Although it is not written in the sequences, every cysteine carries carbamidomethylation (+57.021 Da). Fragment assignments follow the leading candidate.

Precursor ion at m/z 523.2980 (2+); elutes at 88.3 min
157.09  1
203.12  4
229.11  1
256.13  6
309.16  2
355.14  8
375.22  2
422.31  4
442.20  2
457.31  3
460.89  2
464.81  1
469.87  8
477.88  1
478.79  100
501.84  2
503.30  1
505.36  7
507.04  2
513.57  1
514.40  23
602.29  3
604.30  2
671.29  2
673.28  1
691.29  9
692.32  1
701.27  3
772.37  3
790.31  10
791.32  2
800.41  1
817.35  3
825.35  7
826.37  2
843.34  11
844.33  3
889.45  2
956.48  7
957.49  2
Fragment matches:
514.40 → parent-H2O++
843.34 → b8
790.31 → y8
691.29 → y7
355.14 → b3
956.48 → b9
825.35 → b8-H2O
203.12 → y2
844.33 → b8 13C
604.30 → y6
889.45 → y9
671.29 → b6
442.20 → b4
791.32 → y8 13C
957.49 → b9 13C
673.28 → y7-H2O
692.32 → y7 13C
157.09 → b1
Top candidate: (carb)-LVVSTQTALA (confidence 0.85)
PTMs: carbamylation on the N-terminus
Formula: C45H80N12O16
Mass error: -0.1 ppm
Share of listed intensity explained: 39%
Bonds covered: 7 of 9
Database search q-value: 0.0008
Organism: Bos taurus
Observed mass: 1044.581 Da
Residues whose order the peaks leave open: T5-Q6, T7-A8

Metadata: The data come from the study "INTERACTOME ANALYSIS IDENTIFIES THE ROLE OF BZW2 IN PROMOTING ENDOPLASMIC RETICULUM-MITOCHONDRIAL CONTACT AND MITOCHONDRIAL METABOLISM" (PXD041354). Taxonomy: Homo sapiens. Recorded for this sample: strain: HEK293; material: cells; genotype: stable BZW2 expression; extract: anti-FLAG immunoprecipitation. The proteins had been digested by trypsin. Acquisition: CID on Orbitrap Fusion. Fragments were measured at unit resolution, so match them within 0.5 m/z.